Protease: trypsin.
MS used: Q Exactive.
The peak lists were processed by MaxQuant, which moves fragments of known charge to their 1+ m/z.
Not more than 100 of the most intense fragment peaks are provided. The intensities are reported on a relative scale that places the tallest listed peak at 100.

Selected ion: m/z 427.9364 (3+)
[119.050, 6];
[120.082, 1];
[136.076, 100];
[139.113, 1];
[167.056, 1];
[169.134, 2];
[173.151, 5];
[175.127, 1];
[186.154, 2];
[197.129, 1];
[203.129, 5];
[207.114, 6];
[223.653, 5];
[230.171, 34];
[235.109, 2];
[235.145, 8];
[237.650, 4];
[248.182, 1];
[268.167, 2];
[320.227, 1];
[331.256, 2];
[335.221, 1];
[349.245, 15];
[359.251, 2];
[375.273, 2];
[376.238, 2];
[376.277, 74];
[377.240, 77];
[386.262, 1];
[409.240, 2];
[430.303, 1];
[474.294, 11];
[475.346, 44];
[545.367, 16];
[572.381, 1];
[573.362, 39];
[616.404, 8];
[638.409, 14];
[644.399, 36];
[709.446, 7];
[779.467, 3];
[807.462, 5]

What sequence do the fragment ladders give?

The precursor sits at m/z 427.9364 with charge 3+, so the neutral mass is 1280.787 Da.

y series, read from the C-terminus, beginning at water plus a proton (19.018):
y1 376.277: +357.259 = K(+229.16)
y2 475.346: +99.069 = V
y3 638.409: +163.063 = Y
y4 709.446: +71.037 = A
What is left from the last y ion to MH+: 572.35 = a gap of unknown composition

b ions, from the N-terminus, starting at a proton (1.007):
b1 377.240: +376.233 = F with the terminal +229.16
b2 474.294: +97.054 = P
b3 573.362: +99.068 = V
b4 644.399: +71.037 = A
b5 807.462: +163.063 = Y
Last b ion to MH+ minus water: 456.32 = possibly K(+229.16) + V

The peptide in the match is (+229.16)-FPVAYVK(+229.16), at 1280.790 Da by calculation.

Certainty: firm
Matched peaks: 120.082 [imm F]; 136.076 [imm Y]; 169.134 [int. PV-CO]; 197.129 [int. PV]; 207.114 [int. AY-CO]; 230.171 [cleaved tag]; 235.109 [int. AY]; 268.167 [int. PVA]; 349.245 [a1]; 359.251 [y1-NH3]; 376.277 [y1]; 377.240 [b1]; 474.294 [b2]; 475.346 [y2]; 545.367 [a3]; 573.362 [b3]; 616.404 [a4]; 638.409 [y3]; 644.399 [b4]; 709.446 [y4]; 779.467 [a5]; 807.462 [b5]